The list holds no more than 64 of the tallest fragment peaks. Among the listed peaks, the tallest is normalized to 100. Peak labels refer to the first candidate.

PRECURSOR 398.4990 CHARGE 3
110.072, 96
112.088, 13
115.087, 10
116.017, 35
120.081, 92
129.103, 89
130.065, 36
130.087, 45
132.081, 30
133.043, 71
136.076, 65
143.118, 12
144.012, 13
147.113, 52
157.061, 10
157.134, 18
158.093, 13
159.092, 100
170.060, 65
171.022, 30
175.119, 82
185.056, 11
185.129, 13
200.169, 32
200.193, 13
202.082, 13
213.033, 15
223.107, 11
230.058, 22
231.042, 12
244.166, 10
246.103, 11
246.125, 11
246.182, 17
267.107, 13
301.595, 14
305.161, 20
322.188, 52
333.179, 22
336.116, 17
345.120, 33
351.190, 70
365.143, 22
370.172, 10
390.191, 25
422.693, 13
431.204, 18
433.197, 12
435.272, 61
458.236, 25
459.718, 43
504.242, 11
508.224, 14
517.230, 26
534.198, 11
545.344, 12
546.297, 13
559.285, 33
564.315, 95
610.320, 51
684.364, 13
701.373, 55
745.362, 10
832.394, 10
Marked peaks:
m/z 175.12: y1 +R
m/z 322.19: y2 +F
m/z 435.27: y3 +I
m/z 564.32: y4 +E
m/z 701.37: y5 +H
m/z 351.19: y5(2+)
m/z 431.20: y6(2+) +C[+57.0215]
m/z 459.72: y7(2+) +G
m/z 517.23: y8(2+) +D
m/z 158.09: y1-17
m/z 305.16: y2-17
m/z 422.69: y6-17(2+)
m/z 508.22: y8-18(2+)
m/z 133.04: a1
m/z 267.11: int(HE)
m/z 110.07: imm. H
m/z 112.09: imm. R-17
m/z 120.08: imm. F
Possible identities:
1. C[+57.0215]DGC[+57.0215]HEIFR (0.99)
Mods: carbamidomethylation on C1 and carbamidomethylation on C4 | Molecular formula: C48H72N16O16S2 | Share of listed intensity explained: 43% | Bond coverage: 8 of 8 | Measured neutral mass: 1192.475 Da | Stretches of unproven order: none

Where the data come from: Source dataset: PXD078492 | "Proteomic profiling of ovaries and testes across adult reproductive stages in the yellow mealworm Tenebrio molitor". Material from Tenebrio molitor was analysed. Sample details: material: ovary; time: 1 days post-eclosion. The proteins had been digested by trypsin. Spectra were recorded on Q Exactive HF using HCD fragmentation.